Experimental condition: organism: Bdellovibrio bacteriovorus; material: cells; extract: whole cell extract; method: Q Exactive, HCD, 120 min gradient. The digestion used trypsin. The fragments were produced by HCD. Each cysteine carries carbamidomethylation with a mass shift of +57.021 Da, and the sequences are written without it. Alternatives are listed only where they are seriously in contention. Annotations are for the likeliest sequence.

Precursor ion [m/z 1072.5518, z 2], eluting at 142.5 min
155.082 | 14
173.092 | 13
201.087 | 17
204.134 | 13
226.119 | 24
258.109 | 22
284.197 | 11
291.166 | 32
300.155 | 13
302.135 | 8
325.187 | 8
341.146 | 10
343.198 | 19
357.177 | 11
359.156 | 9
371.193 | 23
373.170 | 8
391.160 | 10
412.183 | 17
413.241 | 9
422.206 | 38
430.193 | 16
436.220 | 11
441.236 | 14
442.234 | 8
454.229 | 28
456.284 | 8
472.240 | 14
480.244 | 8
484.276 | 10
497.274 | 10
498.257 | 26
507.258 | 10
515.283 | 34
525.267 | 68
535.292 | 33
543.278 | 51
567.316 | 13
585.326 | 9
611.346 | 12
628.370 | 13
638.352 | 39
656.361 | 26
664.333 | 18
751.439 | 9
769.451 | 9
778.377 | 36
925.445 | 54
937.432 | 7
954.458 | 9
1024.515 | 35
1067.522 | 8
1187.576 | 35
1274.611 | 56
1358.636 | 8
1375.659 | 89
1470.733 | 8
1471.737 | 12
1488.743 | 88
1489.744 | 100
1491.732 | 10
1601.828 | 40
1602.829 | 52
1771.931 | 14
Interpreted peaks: 204.13: y2+ | 291.17: y3+ | 422.21: y4+ | 535.29: y5+ | 664.33: y6+ | 778.38: y7+ | 925.45: y8+ | 1024.52: y9+ | 1187.58: y10+ | 1274.61: y11+ | 1375.66: y12+ | 1488.74: y13+ | 1601.83: y14+ | 1771.93: y16+ | 173.09: b2+ | 373.17: b4+ | 430.19: b5+ | 543.28: b6+ | 656.36: b7+ | 769.45: b8+ | 1358.64: y12-NH3+ | 1470.73: y13-H2O+ | 155.08: b2-H2O+ | 226.12: b3-H2O+ | 412.18: b5-H2O+ | 525.27: b6-H2O+ | 638.35: b7-H2O+ | 751.44: b8-H2O+ | 515.28: a6+ | 628.37: a7+ | 201.09: int. AE | 258.11: int. AEG | 284.20: int. GLI | 300.16: int. EGL | 302.14: int. TAE | 357.18: int. NEL | 359.16: int. TAEG | 371.19: int. AEGL | 391.16: int. FNE | 413.24: int. EGLI | 1471.74: y13-H2O+ 13C | 1489.74: y13+ 13C | 1602.83: y14+ 13C
What it could be:
- ATAEGLILTSYVFNELMSGK - 99%
Mods: none
Precursor mass error: +0.9 ppm
Intensity explained: 83%
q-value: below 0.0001
Protein match: Probable cytosol aminopeptidase (pepA, Q6MH10)
Species: Bdellovibrio bacteriovorus
Stretches of unproven order: A1-T2, A3-E4, G19-K20